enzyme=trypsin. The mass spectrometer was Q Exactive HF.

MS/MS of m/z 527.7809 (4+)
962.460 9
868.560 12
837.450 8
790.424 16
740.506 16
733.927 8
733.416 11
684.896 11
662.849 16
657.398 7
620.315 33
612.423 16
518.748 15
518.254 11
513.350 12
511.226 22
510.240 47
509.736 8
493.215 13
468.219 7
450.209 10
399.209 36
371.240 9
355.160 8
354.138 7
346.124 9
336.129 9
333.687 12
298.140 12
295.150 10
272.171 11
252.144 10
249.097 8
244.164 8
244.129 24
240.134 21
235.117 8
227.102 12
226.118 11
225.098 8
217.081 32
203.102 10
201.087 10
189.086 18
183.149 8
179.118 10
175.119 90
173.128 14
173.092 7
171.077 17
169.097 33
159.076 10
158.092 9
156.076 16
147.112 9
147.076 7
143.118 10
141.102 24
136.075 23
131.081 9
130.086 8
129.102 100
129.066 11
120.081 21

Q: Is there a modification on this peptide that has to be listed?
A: None.

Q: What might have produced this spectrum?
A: TDEPAEPAADDKQKVLRPK (0.99)

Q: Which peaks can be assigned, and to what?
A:
y(1)-H2O	129.102
y(1)-NH3	130.086
y(1)	147.112
a(2)	189.086
b(2)	217.081
y(2)	244.164
b(3)	346.124
y(9)³⁺	371.240
y(4)	513.350
y(5)	612.423
y(12)²⁺	684.896
y(13)²⁺	733.416
y(6)	740.506
y(7)	868.560

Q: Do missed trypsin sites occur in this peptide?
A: Yes, 2: after K12 and K14.

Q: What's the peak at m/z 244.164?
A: Peak m/z 244.164 -> y(2): the last 2 residues (PK), charge 1+.

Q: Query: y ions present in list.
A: y1, y2, y4, y5, y6, y7, y9, y12 and y13.